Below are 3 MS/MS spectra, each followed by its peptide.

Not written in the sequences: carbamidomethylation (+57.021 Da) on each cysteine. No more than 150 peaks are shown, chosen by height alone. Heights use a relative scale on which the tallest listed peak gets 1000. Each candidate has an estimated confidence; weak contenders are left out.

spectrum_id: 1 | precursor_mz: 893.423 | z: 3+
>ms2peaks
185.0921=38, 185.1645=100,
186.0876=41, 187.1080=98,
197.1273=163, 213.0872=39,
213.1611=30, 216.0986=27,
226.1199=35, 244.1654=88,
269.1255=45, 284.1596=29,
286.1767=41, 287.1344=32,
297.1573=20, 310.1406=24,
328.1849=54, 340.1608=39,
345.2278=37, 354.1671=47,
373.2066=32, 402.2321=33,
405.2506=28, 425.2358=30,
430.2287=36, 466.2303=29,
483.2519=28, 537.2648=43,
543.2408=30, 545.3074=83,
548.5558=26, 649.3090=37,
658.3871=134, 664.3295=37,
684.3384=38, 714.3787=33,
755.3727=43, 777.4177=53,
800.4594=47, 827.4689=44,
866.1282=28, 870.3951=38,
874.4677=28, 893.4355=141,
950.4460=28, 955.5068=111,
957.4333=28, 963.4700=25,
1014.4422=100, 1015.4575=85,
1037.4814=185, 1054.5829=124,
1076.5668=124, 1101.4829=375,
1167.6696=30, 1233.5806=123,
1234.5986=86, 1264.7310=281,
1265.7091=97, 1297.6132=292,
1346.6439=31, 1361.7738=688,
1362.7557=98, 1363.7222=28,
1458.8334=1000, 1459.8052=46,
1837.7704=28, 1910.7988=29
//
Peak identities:
466.2303  y4
537.2648  y5 +A
684.3384  y6 +F
755.3727  y7 +A
870.3951  y8 +D
957.4333  y9 +S
1014.4422  y10 +G
1101.4829  y11 +S
1297.6132  y13 +PV
649.3090  y13(2+)
286.1767  b3 +LAT
402.2321  y4-CH4SO
893.4355  y9-CH4SO
1037.4814  y11-CH4SO
483.2519  b5-H2O
1233.5806  b12-H2O
269.1255  int. ATN-H2O
284.1596  int. PVS
287.1344  int. ATN
543.2408  int. PVSGSD
Putative peptide: LATNTVGSFCLSEPVSGSDAFAM[Oxidation]ATK as its M+1 isotope (90%)
Formula: C114H181N29O41S2
Explained intensity: 28%

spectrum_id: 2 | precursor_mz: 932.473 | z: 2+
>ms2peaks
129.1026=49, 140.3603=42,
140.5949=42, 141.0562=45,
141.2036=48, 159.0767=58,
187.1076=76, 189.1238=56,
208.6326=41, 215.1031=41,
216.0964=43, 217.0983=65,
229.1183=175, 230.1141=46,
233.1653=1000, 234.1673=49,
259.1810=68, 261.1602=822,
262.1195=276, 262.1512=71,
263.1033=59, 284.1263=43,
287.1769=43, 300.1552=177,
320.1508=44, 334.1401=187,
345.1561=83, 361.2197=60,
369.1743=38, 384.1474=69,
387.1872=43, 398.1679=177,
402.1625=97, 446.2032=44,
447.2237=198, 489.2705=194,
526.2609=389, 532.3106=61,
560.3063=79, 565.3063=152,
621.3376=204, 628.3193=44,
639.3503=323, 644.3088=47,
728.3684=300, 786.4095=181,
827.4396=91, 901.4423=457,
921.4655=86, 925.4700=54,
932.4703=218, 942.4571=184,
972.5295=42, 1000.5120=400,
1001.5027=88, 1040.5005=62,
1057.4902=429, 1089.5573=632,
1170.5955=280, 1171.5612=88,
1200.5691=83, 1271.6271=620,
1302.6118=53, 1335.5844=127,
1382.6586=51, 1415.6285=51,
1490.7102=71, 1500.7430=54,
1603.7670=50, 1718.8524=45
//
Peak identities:
189.1238  y2 +VA
921.4655  y8
1089.5573  y10 +PA
1490.7102  y14
261.1602  b2 +FI
489.2705  b4 +ID
560.3063  b5 +A
644.3088  y12-NH3(2+)
925.4700  b9-H2O
1040.5005  b10-NH3
233.1653  a2
532.3106  a5
300.1552  int. IDA
387.1872  int. IDAS
398.1679  int. PAND
402.1625  int. DASQ
526.2609  int. PANDK
234.1673  a2 M+1
Putative peptide: FIIDASQPANDKIFDVA (85%)
Formula: C85H130N20O27
Explained intensity: 38%
Protein match: 60S ribosomal protein L22 (BJF96_g2677, A0A2J8CB22)
Position in protein: 20-36

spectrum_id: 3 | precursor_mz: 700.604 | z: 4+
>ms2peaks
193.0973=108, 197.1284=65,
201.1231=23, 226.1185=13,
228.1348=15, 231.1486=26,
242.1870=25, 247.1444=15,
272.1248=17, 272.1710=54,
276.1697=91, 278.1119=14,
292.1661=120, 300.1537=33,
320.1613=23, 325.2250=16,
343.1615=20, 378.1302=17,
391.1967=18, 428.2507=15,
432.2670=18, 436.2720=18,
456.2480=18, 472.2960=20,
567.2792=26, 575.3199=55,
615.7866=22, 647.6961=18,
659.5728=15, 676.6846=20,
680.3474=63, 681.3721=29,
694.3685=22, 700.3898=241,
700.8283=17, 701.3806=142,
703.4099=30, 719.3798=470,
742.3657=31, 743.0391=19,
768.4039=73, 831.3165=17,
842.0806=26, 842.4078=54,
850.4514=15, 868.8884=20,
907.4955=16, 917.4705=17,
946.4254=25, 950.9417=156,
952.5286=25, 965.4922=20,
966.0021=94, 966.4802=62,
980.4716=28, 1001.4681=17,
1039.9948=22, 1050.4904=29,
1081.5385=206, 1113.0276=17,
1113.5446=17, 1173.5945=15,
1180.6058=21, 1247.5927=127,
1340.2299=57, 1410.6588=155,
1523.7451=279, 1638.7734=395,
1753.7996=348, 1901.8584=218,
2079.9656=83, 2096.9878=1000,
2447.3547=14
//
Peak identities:
432.2670  y3 +TRR
719.3798  y6 +GTE
567.2792  y10(2+)
1247.5927  y11 +N
1410.6588  y12 +Y
1523.7451  y13 +L
1638.7734  y14 +D
1753.7996  y15 +N[Deamidated]
950.9417  y16(2+) +F
2096.9878  y18 +PV
742.3657  y19(3+) +K
842.0806  y22(3+) +DAL
276.1697  b2 +FK
391.1967  b3 +D
575.3199  b5 +AL
703.4099  b6 +K
946.4254  y8-NH3
615.7866  y11-NH3(2+)
868.8884  y15-NH3(2+)
2079.9656  y18-NH3
1039.9948  y18-H2O(2+)
197.1284  int. PV
242.1870  int. LK
247.1444  int. VF
278.1119  int. YN
300.1537  int. DAL
325.2250  int. KPV
378.1302  int. FN[Deamidated]D
428.2507  int. KDAL
842.4078  y22(3+) M+1
Putative peptide: FKDALKPVFN[Deamidated]DLYNAVEDGTETRR (90%)
Formula: C124H191N33O41
Explained intensity: 64%
Protein match: Ketol-acid reductoisomerase, mitochondrial (BJF96_g7234, A0A2J8BXJ1)
Position in protein: 338-361

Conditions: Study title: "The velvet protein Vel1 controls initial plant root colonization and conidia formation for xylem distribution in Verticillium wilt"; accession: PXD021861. Sample from Verticillium dahliae JR2. Cleavage enzyme: trypsin. The mass spectrometer was Q Exactive HF. Processing: isotope clusters collapsed and converted to charge 1; other peaks left as measured.